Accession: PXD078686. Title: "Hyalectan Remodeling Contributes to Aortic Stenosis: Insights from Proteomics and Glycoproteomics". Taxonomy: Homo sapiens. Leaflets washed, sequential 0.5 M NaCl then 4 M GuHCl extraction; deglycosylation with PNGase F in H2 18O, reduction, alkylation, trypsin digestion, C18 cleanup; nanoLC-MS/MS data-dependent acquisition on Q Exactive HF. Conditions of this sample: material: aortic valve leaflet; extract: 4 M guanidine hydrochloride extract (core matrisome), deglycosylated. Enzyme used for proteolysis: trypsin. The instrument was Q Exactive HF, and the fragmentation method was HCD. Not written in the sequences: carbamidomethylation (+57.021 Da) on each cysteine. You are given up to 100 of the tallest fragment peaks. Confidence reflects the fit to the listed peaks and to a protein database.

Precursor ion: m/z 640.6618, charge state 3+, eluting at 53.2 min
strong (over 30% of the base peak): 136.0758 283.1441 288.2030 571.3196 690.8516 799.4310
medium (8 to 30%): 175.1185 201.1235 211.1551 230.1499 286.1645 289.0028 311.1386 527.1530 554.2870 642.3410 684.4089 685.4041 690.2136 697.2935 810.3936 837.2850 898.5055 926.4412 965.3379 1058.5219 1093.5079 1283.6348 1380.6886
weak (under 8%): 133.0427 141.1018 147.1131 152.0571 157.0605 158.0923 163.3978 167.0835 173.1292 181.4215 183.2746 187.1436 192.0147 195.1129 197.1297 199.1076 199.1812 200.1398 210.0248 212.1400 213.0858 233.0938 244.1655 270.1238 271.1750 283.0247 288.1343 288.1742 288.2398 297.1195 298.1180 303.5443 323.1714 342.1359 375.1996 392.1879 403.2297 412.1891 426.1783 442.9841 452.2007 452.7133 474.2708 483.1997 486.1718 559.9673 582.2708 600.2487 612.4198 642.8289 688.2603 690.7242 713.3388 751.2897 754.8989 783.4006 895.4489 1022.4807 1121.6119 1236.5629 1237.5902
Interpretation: FYTKPPQCVDIPADLR
Posterior probability: 0.99
Alternatives: none
Chemical formula: C87H134N22O25S | Theoretical neutral mass: 1918.9611 Da | Share of listed intensity explained: 68% | Cleavages seen: 13 of 15 | Species: Homo sapiens
Assignments:
  133.0427 immonium C(cam)
  136.0758 immonium Y
  158.0923 y_1-NH3
  175.1185 y_1
  195.1129 int PP
  212.1400 int TK-H2O
  230.1499 int TK
  271.1750 y_2-NH3
  283.1441 a_2
  286.1645 y_5++
  288.2030 y_2
  311.1386 b_2
  323.1714 int PPQ
  403.2297 y_3
  412.1891 b_3
  474.2708 y_4
  483.1997 int PPQC
  554.2870 y_5-NH3
  571.3196 y_5
  582.2708 int PPQCV
  600.2487 int PQCVD
  684.4089 y_6
  690.8516 y_12++
  697.2935 int PPQCVD
  754.8989 y_13++
  799.4310 y_7
  898.5055 y_8
  1022.4807 b_8
  1058.5219 y_9
  1236.5629 b_10
  1283.6348 y_11
  1380.6886 y_12